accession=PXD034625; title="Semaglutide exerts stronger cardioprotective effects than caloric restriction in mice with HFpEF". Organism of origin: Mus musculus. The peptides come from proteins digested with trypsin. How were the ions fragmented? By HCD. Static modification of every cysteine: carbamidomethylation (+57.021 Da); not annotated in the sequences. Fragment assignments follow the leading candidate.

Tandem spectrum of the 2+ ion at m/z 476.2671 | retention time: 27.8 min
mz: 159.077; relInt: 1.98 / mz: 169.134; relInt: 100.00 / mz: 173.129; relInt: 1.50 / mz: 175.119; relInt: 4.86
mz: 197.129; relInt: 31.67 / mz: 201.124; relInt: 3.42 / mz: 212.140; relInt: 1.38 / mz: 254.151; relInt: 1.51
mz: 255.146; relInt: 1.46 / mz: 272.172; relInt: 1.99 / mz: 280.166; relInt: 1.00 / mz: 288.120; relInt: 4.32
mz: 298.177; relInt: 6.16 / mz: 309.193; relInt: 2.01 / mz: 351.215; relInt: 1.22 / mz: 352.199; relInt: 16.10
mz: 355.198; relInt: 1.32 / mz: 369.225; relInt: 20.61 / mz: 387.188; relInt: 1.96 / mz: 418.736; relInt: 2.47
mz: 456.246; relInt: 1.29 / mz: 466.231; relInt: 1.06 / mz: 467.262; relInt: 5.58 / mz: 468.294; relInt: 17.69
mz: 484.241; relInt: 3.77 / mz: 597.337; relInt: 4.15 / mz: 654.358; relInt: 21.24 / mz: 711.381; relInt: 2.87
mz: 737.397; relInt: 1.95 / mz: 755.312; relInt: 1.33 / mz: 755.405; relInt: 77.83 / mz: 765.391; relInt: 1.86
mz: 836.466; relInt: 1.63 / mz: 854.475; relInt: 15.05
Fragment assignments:
175.119,y1+
272.172,y2+
369.225,y3+
468.294,y4+
597.337,y5+
654.358,y6+
755.405,y7+
854.475,y8+
197.129,b2+
298.177,b3+
355.198,b4+
484.241,b5+
255.146,y2-NH3+
351.215,y3-H2O+
352.199,y3-NH3+
737.397,y7-H2O+
836.466,y8-H2O+
418.736,y8-H2O++
280.166,b3-H2O+
466.231,b5-H2O+
169.134,a2+
456.246,a5+
467.262,precursor-H2O++
159.077,int. TG
173.129,int. VT-CO
201.124,int. VT
288.120,int. TGE
387.188,int. VTGE
Best hit: PVTGEVPPR - 99%
Modifications: none
Chemical formula: C42H70N12O13
Calculated mass: 950.5185 Da
Mass error: +1.2 ppm
Share of listed intensity explained: 97%
Order not shown by the fragments: none